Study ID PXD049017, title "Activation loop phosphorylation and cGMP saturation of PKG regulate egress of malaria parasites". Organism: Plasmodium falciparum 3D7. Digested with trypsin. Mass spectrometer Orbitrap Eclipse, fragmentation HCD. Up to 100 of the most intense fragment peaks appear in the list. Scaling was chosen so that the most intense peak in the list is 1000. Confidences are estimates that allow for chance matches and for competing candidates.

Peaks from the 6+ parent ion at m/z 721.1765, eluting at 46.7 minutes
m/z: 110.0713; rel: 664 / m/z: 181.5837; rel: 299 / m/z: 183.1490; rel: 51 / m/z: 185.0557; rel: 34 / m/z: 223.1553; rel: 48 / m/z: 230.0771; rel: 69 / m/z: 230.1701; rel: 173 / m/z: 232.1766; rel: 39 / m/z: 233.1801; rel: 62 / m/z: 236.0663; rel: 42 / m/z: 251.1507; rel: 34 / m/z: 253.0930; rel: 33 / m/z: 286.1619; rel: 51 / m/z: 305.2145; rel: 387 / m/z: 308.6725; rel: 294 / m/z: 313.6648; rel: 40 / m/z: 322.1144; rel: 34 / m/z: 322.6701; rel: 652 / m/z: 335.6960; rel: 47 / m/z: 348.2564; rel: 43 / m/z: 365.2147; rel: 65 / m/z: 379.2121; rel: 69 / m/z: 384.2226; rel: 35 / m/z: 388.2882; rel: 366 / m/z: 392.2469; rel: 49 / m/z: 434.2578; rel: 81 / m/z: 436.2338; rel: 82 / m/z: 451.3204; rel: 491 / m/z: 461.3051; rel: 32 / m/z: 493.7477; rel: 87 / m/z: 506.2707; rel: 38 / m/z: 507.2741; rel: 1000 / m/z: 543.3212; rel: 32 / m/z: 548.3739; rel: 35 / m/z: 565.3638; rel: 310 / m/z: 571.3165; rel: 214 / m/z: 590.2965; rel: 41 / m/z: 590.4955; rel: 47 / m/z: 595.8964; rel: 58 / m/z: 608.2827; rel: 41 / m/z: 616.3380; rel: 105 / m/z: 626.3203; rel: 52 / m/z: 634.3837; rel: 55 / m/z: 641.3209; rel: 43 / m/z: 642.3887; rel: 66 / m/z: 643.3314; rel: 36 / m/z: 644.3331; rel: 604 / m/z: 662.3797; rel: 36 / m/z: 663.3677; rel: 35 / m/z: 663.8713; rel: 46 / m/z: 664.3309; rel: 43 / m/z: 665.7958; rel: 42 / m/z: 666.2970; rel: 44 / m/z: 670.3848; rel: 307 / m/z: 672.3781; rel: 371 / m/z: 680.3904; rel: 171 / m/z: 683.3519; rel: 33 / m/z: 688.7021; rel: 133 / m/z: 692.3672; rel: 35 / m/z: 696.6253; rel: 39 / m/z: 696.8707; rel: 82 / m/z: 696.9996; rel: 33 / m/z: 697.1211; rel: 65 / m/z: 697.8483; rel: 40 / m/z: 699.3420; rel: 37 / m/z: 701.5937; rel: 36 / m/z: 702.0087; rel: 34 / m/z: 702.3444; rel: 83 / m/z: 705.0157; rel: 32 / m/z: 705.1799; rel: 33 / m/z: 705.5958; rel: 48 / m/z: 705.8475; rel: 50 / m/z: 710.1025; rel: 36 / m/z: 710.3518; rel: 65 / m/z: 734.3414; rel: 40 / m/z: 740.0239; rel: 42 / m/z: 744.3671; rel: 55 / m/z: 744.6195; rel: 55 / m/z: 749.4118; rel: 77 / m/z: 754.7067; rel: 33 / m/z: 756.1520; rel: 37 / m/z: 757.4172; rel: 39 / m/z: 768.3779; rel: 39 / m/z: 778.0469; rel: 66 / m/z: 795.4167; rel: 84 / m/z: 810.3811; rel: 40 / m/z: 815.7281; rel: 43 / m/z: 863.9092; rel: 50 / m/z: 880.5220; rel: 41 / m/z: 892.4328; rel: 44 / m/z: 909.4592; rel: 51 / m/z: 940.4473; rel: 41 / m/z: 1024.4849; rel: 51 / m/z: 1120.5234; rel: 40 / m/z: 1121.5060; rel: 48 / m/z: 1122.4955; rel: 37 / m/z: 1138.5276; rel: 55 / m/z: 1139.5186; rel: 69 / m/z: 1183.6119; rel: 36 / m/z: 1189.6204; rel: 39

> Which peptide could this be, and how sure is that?
(tmtpro)-SDHINDNDDNK(tmtpro)NDNK(tmtpro)S(ph)DHINDNDDNK(tmtpro) (0.99)

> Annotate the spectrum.
507.27 (b2), 110.07 (Imm-H), 322.67 (b3²⁺), 644.33 (b3), 451.32 (y1), 305.21 (cleaved tag), 565.36 (y2), 680.39 (y3), 616.34 (a3), 493.75 (b6²⁺), 795.42 (y4), 436.23 (b5²⁺), 379.21 (b4²⁺), 230.08 (internal ND), 1138.53 (y7), 909.46 (y5), 1024.48 (y6), 392.25 (b1), 223.16 (internal HI-CO), 1121.51 (y7-NH3), 892.43 (y5-NH3), 666.30 (b9²⁺ 13C), 664.33 (b12³⁺), 665.80 (b9²⁺), 608.28 (b8²⁺), 940.45 (b16³⁺), 1120.52 (y7-H2O), 313.66 (b3-H2O²⁺), 757.42 (b4), 662.38 (y3-H2O), 663.37 (y3-NH3), 251.15 (internal HI), 253.09 (internal DH)

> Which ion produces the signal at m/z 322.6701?
m/z 322.6701 = b3²⁺; the first 3 residues (SDH), charge 2+.

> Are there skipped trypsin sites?
2 in total, after K11 and K15.

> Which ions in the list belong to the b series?
b1, b2, b3, b4, b5, b6, b8, b9, b12 and b16.